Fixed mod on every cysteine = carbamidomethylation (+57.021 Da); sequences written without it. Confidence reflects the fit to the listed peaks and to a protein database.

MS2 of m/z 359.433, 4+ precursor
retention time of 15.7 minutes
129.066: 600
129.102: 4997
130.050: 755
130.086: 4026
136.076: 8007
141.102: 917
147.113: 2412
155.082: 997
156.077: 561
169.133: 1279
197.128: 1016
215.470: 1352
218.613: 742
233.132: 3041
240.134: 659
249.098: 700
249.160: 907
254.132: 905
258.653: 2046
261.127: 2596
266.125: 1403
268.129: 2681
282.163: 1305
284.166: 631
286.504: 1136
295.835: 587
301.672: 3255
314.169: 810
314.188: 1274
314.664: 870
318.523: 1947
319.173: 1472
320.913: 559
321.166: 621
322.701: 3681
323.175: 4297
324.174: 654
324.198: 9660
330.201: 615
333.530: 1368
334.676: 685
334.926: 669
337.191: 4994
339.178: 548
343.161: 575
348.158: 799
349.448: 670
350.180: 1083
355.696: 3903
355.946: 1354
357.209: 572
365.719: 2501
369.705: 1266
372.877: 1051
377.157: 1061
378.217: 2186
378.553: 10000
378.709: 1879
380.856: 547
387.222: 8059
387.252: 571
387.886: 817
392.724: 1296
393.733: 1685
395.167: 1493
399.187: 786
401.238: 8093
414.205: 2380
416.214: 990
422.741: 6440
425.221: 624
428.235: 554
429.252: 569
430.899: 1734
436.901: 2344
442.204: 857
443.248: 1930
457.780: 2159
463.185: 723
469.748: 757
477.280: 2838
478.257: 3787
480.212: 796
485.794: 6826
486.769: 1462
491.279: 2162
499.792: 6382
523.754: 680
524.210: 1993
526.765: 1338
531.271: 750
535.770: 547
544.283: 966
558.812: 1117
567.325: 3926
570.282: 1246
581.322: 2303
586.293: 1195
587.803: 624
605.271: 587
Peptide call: M(+15.99)LSDQAEARRNK
How sure: 99%
PTMs: oxidation on M1; Chemical formula: C56H99N21O21S; Monoisotopic mass: 1433.7045 Da; Share of listed intensity explained: 27%; Bond coverage: 7 of 11; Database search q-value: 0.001; Species: Trichoplusia ni; Residues whose order the peaks leave open: M1-L2, A8-N11
Peak assignments:
387.222,y6^2
422.741,y7^2
129.102,y1-H2O
130.086,y1-NH3
478.257,y8-NH3^2
322.701,y5^2
233.132,a2
261.127,b2
147.113,y1
378.217,y6-H2O^2
378.709,y6-NH3^2
486.769,y8^2
215.470,y5^3
282.163,y7^3
314.188,y5-NH3^2
197.128,b2-CH4SO
544.283,y9^2
348.158,b3
399.187,b4-CH4SO
463.185,b4
587.803,y10^2
535.770,y9-NH3^2

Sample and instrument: The biological material was derived from Trichoplusia ni. Recorded for this sample: strain: High Five cells; material: purified recombinant human UBR4/KCMF1/CALM1 complex with copurified insect proteins; extract: HisTrap affinity and size-exclusion purification. The peptides result from digestion with trypsin. Run on Orbitrap Exploris 480, fragmented with HCD.